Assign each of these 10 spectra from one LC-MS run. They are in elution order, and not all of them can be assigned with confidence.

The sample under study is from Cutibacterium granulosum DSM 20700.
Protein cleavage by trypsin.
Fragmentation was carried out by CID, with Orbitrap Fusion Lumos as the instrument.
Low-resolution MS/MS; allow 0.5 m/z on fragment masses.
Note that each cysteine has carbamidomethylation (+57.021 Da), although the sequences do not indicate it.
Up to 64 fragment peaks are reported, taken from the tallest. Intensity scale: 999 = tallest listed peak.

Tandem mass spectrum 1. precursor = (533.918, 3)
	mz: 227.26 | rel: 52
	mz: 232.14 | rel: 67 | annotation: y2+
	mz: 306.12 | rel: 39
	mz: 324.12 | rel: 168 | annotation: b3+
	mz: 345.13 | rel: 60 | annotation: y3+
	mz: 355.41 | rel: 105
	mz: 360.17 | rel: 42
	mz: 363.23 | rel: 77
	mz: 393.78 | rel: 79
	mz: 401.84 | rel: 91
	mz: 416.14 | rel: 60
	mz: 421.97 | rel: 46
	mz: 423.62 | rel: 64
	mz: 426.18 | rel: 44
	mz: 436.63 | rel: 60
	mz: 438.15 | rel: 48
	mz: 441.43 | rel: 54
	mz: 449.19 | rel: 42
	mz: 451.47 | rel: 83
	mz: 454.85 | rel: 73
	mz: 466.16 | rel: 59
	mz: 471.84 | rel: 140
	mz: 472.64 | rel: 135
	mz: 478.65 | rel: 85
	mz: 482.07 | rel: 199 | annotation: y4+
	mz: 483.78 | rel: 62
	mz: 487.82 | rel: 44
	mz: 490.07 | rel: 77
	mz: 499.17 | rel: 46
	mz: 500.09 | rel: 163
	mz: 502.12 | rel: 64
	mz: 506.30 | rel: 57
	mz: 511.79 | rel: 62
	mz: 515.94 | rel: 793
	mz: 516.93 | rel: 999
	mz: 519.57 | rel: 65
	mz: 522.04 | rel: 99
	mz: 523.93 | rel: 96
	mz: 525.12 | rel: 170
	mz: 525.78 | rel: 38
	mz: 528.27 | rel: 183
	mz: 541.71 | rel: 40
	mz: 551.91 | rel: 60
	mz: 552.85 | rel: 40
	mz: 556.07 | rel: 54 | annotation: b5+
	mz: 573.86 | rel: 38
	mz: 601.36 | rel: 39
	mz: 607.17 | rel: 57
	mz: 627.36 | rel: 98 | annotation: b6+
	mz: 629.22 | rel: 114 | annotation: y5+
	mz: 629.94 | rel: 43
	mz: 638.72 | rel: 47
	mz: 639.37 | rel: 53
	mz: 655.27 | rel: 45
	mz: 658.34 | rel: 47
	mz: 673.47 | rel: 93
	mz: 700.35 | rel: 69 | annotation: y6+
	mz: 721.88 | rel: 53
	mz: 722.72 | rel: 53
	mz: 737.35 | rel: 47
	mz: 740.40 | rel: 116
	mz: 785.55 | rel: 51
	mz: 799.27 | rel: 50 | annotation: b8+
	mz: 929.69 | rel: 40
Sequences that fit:
#1 GEHMTATATAM(ox)HLGR, probability 99%

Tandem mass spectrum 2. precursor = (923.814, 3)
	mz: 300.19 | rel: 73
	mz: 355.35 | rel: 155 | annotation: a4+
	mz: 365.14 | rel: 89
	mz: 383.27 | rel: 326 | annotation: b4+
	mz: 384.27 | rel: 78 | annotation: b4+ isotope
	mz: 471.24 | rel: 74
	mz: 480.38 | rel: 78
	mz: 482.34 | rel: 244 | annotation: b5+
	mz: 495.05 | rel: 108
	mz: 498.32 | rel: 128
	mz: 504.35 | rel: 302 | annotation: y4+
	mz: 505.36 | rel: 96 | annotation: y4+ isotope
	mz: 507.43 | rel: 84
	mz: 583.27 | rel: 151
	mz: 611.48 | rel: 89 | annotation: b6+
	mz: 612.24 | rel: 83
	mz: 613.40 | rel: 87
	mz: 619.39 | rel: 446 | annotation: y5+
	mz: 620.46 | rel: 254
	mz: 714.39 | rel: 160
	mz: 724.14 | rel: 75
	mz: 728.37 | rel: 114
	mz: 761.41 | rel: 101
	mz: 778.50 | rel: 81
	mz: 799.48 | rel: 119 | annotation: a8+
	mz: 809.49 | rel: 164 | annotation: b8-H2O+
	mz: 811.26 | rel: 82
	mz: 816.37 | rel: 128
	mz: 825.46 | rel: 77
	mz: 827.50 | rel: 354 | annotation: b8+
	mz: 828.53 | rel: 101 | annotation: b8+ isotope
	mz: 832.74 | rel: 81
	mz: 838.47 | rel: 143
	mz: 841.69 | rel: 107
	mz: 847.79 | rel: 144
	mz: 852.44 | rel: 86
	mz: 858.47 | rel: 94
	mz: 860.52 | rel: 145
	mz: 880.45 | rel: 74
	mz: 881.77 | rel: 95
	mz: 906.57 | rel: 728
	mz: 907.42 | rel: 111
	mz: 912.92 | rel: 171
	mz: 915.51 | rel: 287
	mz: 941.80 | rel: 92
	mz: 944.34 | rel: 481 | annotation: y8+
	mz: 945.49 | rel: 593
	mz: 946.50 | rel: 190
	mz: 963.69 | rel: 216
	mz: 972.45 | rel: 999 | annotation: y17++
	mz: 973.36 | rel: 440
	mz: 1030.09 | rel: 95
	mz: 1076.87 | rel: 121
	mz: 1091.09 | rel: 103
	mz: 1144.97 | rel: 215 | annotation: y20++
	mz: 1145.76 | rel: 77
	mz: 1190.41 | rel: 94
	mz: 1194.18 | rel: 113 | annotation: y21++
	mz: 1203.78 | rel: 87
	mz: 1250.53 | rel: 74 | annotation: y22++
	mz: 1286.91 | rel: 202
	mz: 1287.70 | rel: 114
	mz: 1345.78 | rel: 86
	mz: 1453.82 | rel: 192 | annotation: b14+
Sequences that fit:
#1 VVAIVETDGPDRNSPFKPIDDNSRK, probability 90%

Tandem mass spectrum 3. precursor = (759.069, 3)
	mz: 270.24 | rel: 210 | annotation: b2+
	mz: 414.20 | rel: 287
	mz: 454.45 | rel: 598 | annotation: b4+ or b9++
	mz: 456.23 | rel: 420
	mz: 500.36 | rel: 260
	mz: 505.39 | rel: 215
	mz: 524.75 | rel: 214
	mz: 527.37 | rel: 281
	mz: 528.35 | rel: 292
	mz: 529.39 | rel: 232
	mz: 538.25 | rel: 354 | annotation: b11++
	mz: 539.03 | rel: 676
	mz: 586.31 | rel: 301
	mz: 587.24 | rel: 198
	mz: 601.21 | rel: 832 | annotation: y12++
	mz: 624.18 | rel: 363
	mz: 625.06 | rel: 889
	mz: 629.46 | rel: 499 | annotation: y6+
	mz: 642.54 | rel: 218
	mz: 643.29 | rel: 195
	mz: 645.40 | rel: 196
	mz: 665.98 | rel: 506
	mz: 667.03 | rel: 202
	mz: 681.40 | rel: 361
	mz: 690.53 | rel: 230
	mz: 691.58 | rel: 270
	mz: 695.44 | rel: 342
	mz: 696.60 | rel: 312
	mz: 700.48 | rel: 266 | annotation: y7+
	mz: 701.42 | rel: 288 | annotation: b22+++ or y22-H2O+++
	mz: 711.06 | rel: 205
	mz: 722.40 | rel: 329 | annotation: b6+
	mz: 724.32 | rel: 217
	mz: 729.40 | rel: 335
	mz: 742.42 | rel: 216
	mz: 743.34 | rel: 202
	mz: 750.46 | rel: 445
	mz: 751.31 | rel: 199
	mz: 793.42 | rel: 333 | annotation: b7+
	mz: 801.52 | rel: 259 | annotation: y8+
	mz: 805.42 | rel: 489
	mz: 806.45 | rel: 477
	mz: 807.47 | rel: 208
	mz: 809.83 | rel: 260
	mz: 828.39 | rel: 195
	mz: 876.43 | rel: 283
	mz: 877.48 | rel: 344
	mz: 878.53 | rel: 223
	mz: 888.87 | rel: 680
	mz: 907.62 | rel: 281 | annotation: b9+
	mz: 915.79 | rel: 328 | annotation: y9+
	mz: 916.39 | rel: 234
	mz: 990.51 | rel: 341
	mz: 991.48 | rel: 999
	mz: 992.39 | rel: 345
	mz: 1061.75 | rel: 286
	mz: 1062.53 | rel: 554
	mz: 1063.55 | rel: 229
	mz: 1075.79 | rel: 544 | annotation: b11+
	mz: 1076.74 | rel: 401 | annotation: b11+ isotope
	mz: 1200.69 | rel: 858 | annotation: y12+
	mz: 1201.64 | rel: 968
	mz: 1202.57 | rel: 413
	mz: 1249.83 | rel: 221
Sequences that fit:
#1 RIAIMHAGGPAPGMNTAAQALAR, probability 99%

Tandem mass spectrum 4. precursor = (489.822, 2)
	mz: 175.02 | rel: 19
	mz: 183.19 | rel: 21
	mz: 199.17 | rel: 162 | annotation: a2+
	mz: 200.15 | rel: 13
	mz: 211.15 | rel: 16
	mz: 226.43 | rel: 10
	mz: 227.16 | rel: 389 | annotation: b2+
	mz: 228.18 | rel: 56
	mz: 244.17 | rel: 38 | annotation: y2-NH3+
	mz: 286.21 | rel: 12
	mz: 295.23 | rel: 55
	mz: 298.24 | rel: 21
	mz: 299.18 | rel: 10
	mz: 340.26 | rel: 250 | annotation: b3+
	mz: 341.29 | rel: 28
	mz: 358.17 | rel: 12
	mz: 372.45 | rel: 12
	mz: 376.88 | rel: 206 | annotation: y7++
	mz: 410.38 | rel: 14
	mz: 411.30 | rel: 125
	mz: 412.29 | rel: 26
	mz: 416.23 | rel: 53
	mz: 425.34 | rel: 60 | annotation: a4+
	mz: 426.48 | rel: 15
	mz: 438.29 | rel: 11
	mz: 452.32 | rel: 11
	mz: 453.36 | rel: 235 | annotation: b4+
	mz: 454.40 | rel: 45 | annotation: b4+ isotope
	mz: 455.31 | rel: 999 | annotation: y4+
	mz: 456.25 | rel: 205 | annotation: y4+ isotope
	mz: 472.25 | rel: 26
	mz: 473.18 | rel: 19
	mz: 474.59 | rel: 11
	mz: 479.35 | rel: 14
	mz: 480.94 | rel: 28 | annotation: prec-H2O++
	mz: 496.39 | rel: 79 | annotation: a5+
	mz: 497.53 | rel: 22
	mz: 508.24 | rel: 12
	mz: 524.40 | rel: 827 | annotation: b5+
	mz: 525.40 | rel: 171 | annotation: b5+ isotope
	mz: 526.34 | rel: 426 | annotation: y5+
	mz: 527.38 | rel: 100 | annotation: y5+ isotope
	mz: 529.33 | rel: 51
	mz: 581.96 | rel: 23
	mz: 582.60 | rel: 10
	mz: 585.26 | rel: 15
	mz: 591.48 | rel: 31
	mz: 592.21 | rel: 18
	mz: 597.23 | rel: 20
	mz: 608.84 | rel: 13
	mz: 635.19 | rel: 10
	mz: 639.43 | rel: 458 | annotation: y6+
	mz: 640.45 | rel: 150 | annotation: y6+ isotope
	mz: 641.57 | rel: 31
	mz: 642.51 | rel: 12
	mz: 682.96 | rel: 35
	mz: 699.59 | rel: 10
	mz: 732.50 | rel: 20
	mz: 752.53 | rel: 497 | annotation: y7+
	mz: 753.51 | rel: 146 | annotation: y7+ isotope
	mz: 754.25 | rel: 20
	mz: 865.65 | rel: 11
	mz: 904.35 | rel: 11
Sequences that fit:
#1 LLIIAPPNK, probability 99%

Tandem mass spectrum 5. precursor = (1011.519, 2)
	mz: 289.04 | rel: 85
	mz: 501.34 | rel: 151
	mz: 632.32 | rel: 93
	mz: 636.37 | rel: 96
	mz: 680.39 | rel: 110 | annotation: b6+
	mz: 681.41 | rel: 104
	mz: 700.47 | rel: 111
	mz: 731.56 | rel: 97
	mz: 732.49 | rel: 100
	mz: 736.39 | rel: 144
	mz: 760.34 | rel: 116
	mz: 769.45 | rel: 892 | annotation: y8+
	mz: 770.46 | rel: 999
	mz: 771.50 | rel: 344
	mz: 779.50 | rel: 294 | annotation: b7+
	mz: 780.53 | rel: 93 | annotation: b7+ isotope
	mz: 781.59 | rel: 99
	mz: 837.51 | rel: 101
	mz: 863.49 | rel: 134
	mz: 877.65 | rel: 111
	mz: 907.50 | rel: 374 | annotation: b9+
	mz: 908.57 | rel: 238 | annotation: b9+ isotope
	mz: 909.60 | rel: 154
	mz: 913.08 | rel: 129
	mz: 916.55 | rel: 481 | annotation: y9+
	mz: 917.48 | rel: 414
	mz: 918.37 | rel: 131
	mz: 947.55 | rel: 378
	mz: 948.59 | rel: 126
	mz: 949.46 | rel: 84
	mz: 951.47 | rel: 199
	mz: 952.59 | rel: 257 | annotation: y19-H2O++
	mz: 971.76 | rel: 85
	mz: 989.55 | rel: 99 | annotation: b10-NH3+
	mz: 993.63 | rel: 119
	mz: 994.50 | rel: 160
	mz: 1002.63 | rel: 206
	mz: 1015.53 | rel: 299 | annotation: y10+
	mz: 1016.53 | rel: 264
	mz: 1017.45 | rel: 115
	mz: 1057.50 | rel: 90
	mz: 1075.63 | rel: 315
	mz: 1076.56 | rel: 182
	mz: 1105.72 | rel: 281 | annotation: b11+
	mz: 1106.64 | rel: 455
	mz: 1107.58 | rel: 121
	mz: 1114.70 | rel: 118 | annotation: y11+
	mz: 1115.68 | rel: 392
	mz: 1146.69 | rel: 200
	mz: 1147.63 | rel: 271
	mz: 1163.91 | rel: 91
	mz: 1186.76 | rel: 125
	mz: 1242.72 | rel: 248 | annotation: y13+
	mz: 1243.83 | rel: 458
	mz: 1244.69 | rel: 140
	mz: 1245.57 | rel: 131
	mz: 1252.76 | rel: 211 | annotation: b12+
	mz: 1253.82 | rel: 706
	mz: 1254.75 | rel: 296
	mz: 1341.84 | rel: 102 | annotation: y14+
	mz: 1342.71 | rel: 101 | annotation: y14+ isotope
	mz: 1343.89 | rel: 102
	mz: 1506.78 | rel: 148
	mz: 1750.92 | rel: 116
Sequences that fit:
#1 VFQAAYVGAVVM(ox)PGGASQPR via the M+1 peak, probability 80%

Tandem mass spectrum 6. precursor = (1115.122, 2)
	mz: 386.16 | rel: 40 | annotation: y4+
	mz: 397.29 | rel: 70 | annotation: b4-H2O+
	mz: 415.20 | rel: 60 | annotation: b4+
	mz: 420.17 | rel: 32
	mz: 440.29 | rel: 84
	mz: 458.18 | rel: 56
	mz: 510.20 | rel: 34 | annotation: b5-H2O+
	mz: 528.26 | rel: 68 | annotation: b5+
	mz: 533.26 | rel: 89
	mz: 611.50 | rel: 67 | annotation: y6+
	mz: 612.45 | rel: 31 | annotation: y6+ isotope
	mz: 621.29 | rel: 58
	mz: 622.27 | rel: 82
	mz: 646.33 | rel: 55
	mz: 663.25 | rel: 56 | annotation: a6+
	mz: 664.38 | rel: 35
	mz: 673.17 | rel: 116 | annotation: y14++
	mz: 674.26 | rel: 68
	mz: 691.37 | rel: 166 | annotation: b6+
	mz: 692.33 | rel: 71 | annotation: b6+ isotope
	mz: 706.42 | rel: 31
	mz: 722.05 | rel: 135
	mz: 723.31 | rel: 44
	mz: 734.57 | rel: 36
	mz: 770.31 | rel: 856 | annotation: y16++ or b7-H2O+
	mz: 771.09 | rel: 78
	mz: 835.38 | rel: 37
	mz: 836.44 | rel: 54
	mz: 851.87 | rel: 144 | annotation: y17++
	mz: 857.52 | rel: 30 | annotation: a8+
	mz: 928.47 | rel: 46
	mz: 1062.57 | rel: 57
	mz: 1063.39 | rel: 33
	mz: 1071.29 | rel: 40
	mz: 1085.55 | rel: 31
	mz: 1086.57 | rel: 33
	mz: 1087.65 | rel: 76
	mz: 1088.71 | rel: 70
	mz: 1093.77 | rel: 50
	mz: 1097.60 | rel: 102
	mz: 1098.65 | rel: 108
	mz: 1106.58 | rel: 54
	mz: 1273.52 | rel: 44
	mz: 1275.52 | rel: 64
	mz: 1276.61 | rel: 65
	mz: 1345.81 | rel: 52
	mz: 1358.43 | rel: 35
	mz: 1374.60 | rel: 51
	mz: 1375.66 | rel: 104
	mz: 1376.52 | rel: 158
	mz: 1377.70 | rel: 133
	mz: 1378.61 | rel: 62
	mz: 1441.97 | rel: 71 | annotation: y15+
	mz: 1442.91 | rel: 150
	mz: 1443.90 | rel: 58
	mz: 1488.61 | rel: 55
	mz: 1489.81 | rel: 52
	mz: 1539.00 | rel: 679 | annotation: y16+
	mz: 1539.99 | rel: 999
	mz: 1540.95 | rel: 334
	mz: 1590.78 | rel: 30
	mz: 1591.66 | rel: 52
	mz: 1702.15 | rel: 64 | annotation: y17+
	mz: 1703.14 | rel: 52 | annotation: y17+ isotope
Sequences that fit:
#1 DGELLYPPPPVQVAAAPKPAAK, probability 90%

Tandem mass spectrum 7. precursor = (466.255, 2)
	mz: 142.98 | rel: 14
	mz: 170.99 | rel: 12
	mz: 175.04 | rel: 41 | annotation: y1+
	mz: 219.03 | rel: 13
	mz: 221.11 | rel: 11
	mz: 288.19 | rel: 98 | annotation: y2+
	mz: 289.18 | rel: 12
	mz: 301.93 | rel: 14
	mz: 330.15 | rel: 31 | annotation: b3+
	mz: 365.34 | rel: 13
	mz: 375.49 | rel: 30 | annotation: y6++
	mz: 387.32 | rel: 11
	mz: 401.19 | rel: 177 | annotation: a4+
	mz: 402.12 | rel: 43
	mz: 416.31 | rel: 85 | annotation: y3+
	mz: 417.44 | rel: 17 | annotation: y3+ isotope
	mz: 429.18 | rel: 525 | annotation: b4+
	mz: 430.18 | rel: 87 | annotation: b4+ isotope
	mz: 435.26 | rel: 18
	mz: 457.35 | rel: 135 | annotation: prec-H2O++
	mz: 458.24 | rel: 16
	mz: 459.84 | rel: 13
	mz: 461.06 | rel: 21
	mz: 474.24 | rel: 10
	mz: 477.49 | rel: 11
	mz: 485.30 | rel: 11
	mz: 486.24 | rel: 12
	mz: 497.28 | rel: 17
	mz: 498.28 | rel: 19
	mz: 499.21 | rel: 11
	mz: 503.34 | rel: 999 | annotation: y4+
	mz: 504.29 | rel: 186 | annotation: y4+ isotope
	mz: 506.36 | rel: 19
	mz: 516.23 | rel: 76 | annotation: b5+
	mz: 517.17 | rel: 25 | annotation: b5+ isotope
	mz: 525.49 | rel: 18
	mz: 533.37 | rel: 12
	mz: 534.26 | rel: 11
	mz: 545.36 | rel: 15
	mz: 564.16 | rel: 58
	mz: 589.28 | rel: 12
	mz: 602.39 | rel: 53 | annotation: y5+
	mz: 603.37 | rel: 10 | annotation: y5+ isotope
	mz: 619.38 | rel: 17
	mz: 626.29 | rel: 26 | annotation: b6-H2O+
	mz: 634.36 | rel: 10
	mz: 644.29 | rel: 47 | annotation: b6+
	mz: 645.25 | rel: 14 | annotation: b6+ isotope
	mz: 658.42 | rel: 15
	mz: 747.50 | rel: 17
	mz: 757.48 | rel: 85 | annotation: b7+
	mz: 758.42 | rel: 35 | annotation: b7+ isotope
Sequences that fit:
#1 (pyro)-QAFVSQLR, probability 99%

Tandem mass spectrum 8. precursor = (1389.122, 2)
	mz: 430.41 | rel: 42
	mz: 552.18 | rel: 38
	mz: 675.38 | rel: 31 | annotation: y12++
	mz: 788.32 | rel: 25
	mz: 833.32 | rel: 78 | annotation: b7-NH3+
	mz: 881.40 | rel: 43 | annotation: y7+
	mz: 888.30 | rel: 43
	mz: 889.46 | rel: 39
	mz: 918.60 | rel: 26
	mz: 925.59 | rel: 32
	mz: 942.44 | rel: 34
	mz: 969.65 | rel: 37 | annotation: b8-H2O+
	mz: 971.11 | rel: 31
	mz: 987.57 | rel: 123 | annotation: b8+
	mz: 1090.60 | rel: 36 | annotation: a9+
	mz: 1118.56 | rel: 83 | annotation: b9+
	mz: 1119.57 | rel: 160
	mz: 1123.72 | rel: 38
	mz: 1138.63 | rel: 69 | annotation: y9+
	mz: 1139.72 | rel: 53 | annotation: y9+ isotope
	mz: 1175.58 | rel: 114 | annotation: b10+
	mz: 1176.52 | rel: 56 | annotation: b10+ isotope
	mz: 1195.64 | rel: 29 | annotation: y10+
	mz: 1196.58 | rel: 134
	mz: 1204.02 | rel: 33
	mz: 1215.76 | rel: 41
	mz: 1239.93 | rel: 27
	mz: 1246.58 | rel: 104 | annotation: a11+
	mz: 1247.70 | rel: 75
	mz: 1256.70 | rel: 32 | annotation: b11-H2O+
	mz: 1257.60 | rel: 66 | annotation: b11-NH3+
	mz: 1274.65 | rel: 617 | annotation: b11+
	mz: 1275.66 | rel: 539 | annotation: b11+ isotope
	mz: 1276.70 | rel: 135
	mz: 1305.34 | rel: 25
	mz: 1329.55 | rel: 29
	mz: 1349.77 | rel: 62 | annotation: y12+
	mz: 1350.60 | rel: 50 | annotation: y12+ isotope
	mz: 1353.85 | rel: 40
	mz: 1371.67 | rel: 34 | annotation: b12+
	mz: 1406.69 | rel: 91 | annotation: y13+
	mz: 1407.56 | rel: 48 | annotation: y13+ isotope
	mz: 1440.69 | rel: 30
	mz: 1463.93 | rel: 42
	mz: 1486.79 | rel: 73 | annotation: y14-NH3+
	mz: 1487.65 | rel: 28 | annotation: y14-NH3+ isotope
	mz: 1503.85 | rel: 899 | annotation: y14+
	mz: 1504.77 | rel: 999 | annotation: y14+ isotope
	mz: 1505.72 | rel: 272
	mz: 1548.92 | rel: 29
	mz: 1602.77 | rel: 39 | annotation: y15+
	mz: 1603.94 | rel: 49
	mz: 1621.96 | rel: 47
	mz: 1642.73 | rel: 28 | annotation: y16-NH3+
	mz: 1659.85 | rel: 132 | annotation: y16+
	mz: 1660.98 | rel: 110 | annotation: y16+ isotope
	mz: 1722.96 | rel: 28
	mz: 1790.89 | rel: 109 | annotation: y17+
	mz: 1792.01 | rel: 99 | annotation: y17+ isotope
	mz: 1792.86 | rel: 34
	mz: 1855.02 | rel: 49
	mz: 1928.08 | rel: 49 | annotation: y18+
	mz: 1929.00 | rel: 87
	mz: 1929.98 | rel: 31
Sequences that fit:
#1 SLADNYWHMGVPGPGGPCSEIYVDR, probability 90%

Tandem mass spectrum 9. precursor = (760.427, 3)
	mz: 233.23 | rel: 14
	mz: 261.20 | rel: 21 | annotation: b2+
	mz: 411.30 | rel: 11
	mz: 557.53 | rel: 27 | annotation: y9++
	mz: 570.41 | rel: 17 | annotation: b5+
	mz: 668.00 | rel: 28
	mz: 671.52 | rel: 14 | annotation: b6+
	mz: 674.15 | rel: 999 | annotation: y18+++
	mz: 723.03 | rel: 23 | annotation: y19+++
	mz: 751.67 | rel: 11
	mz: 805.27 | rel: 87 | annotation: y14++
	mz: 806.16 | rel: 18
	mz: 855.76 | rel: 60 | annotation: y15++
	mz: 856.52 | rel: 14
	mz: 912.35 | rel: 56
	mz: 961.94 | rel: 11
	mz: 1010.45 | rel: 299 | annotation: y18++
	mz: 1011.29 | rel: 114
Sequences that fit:
#1 IFPVLTPLAVDPSHPFPYIR, probability 90%

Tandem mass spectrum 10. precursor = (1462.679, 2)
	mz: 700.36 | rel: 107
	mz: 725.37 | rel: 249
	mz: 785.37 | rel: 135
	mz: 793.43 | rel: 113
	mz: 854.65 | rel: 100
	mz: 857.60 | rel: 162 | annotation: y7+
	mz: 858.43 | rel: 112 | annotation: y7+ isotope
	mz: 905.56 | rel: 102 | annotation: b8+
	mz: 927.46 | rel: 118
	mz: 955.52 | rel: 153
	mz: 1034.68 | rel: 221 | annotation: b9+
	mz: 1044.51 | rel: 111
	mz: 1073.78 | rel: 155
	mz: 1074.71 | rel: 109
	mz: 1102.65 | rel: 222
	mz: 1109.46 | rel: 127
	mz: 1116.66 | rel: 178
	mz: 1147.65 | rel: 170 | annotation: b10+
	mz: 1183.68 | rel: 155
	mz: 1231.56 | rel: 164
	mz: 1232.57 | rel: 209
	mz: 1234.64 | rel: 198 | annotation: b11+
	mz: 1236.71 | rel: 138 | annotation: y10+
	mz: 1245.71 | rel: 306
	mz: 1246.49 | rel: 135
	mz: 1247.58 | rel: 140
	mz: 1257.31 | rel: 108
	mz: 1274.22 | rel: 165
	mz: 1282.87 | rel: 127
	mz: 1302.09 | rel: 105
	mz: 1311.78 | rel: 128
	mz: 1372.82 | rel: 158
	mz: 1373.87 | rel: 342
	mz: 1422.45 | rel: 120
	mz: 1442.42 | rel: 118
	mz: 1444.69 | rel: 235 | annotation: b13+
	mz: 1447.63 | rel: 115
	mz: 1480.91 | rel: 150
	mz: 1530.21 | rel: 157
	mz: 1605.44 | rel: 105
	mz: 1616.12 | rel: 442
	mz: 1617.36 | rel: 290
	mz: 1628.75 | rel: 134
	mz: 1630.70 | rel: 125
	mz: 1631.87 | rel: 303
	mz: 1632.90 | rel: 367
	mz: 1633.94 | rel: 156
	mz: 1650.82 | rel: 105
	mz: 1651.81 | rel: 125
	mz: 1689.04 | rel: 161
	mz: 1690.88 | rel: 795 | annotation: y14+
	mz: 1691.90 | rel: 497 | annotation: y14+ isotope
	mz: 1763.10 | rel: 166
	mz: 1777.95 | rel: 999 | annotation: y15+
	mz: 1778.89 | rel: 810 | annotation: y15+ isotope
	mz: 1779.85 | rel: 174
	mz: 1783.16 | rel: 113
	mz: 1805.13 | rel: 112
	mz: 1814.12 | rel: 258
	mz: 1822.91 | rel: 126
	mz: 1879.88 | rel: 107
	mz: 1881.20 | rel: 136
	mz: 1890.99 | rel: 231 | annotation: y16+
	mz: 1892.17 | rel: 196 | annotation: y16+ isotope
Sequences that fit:
#1 SGLEEIFEEISPIEDYSETM(ox)SLSFR, probability 90%